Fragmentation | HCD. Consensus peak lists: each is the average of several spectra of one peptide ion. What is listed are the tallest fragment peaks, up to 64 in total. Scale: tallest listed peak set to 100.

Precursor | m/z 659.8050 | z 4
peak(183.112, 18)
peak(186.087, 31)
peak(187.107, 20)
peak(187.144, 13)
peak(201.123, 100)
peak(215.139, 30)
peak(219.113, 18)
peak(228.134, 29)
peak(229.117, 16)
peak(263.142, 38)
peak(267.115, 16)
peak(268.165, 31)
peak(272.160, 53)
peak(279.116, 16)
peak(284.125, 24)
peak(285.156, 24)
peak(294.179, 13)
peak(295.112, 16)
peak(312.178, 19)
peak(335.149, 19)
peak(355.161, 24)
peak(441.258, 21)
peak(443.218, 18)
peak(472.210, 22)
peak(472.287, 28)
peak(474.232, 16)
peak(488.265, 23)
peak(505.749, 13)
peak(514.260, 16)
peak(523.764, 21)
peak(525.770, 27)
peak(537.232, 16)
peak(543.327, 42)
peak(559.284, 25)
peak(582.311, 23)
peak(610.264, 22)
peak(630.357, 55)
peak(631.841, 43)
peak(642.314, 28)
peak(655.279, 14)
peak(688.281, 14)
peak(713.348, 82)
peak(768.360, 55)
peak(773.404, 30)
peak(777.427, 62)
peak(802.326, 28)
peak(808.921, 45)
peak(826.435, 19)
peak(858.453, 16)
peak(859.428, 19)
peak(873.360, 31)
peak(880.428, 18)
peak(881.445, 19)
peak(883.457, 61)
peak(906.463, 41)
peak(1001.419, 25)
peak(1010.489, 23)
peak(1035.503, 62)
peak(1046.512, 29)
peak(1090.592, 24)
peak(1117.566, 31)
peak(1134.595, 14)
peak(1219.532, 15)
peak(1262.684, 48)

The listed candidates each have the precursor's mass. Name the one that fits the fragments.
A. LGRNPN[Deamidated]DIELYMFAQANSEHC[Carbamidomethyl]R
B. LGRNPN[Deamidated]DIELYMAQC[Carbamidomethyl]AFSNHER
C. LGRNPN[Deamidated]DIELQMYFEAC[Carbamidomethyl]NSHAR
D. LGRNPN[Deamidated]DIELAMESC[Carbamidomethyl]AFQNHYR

Best fit: A

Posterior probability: 0.85
Lower-ranked matches: LGRN[Deamidated]PNDIELYMFAQANSEHC[Carbamidomethyl]R - 0.10
Fragment assignments under the best match: 335.149 = y2 | 441.258 = b4 | 472.210 = y3 | 505.749 = b9²⁺ | 610.264 = y10²⁺ | 688.281 = y5 | 768.360 = b7 | 802.326 = y6 | 873.360 = y7 | 881.445 = b8 | 1001.419 = y8 | 1010.489 = b9 | 1219.532 = y10